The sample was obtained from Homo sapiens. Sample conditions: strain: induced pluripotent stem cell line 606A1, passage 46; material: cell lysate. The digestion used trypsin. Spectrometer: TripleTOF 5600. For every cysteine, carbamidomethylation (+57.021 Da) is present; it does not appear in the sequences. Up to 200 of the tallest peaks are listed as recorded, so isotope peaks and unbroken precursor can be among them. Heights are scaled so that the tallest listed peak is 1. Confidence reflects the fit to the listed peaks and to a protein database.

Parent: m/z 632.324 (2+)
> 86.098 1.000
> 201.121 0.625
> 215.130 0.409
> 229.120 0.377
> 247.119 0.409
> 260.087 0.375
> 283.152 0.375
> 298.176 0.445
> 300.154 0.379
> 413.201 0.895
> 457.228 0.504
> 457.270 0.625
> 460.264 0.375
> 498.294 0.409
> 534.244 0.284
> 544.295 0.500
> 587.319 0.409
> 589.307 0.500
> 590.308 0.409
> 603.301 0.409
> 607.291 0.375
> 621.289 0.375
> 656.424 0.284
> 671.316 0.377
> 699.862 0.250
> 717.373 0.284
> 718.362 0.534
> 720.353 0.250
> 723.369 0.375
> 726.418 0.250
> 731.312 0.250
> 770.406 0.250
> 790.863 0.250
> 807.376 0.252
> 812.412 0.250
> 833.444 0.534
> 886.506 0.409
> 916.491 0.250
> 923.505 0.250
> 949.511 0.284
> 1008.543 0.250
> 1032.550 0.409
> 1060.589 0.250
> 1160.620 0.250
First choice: DSGFTIVSPLDI
Confidence: strong
Modified residues: none
Chemical formula: C57H90N12O20
Monoisotopic mass: 1262.6394 Da
Cleavages seen: 4 of 11
Protein: TBC1 domain family member 5 (TBC1D5, Q92609)
Taxon: Homo sapiens
Precursor neutral mass: 1262.633 Da
Explained peaks: 457.270 -> y(4), 544.295 -> y(5), 260.087 -> b(3), 621.289 -> b(6), 720.353 -> b(7), 807.376 -> b(8), 229.120 -> y(2)-H2O, 298.176 -> SPL internal, 413.201 -> SPLD internal, 86.098 -> imm. L/I